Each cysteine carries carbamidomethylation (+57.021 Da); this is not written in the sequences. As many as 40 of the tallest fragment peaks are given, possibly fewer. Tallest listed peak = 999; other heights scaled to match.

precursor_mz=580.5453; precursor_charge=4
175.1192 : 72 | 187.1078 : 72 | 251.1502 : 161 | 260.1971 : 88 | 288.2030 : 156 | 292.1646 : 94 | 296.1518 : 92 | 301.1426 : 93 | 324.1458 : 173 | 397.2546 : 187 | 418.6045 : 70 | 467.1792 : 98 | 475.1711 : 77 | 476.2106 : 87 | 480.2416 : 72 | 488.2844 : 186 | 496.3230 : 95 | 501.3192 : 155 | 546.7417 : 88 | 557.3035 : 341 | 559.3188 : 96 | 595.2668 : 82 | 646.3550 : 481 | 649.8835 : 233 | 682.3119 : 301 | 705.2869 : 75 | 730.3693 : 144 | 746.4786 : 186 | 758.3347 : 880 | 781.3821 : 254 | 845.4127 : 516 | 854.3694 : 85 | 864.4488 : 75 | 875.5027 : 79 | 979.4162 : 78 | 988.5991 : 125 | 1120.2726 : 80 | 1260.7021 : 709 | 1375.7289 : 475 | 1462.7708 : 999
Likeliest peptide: YKTSYDVSDSGQLEHIVHLK (99%)
Chemical formula: C103H159N27O34 | Precursor mass error: -0.9 ppm | Intensity explained: 49% | Backbone bonds with an ion: 11 of 19 | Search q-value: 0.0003 | From protein: ATP-dependent 6-phosphofructokinase (LOC113113690, A0A6P6QU51) | Residues: 809-828
Matched peaks:
187.1078,int(VS)
251.1502,int(HI)
260.1971,y2
292.1646,b2
397.2546,y3
467.1792,int(TSYD)
480.2416,b4
496.3230,y4
758.3347,b6
875.5027,y7
988.5991,y8
1260.7021,y11
1375.7289,y12
1462.7708,y13

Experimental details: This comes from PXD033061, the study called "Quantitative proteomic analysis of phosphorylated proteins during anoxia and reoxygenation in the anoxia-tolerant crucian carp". Species sampled: Carassius carassius. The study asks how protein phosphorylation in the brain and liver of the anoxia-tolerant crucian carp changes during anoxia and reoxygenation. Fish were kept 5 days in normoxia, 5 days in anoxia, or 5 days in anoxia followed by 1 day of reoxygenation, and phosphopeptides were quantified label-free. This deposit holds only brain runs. Brain tissue lysed, acetone-precipitated, reduced, alkylated and trypsin-digested; phosphopeptides enriched on TiO2; nano-LC C18 50 cm, 180 min gradient; Q Exactive data-dependent top-10 HCD, label-free quantitation. Conditions of this sample: material: brain; extract: phosphopeptides (TiO2 enrichment). Peptides were produced with trypsin as the protease. What were the spectra measured on? Q Exactive.